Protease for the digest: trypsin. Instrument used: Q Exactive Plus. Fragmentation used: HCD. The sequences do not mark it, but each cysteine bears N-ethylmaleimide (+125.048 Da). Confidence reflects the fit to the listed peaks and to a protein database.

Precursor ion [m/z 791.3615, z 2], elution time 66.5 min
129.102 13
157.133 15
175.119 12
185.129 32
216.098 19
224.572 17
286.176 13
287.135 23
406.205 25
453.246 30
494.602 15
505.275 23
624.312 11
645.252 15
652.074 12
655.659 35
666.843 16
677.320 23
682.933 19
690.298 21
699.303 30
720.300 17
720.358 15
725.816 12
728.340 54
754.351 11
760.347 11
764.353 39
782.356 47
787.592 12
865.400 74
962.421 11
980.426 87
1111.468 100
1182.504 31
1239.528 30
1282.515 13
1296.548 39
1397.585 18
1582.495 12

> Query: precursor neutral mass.
It is 1580.708 Da, since (m/z − 1.00728) × 2 gives that value.

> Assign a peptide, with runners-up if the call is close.
LATGGAMDTSGDVSGSR
Probability: 99%

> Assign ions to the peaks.
175.119	y1
406.205	y4
505.275	y5
677.320	y7
764.353	y8
865.400	y9
980.426	y10
1111.468	y11
1182.504	y12
1239.528	y13
1296.548	y14
1397.585	y15
699.303	y15++
185.129	b2
286.176	b3
962.421	b11
690.298	y15-H2O++
725.816	y16-H2O++
453.246	b6-H2O
157.133	a2
782.356	precursor-H2O++
216.098	int TGG
287.135	int ATGG

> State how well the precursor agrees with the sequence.
Theoretical m/z 791.3623; mass error -1.0 ppm.